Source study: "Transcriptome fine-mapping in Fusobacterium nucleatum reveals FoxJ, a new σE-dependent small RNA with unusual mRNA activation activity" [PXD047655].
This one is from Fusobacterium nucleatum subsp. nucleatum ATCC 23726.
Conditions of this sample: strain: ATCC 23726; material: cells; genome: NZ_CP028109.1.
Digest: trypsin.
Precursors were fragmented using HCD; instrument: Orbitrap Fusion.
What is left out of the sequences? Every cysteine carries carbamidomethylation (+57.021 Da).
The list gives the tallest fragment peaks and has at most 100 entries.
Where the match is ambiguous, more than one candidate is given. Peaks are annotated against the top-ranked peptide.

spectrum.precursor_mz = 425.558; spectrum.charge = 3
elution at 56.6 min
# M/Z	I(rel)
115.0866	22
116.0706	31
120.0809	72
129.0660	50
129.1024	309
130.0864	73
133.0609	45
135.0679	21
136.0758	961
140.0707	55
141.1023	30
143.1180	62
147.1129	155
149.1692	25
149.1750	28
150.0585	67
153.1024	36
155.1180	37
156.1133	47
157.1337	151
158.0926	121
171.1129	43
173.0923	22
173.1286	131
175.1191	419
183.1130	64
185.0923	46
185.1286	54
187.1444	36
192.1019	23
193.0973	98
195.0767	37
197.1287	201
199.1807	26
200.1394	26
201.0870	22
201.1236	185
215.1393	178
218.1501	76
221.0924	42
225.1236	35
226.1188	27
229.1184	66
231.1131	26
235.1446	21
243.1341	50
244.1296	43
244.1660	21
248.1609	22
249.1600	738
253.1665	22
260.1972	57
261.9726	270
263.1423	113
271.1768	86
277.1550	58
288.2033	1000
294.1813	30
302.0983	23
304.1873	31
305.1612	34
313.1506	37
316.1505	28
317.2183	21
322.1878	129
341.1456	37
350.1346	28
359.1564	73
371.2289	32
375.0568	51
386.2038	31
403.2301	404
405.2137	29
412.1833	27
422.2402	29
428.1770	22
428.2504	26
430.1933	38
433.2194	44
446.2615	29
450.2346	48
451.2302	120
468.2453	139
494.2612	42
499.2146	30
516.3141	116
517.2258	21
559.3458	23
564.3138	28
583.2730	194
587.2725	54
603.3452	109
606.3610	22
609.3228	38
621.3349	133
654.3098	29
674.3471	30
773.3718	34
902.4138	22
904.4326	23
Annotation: 175.1191 = y1 | 288.2033 = y2 | 403.2301 = y3 | 516.3141 = y4 | 603.3452 = y5 | 904.4326 = y8 | 243.1341 = b2 | 371.2289 = b3 | 158.0926 = y1-NH3 | 271.1768 = y2-NH3 | 386.2038 = y3-NH3 | 225.1236 = b2-H2O | 468.2453 = b4-H2O | 583.2730 = b5-H2O | 654.3098 = b6-H2O | 215.1393 = a2 | 302.0983 = internal-DDA | 316.1505 = internal-SLD | 359.1564 = internal-KDD | 430.1933 = internal-KDDA
Sequence: EIKDDASLDLR (99%)
Monoisotopic mass: 1273.6514 Da
Bonds covered: 7 of 10
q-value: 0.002
Source protein: Endonuclease MutS2 (mutS2, Q8RIK8)
Location: 142-152
Species: Fusobacterium nucleatum
Neutral mass: 1273.652 Da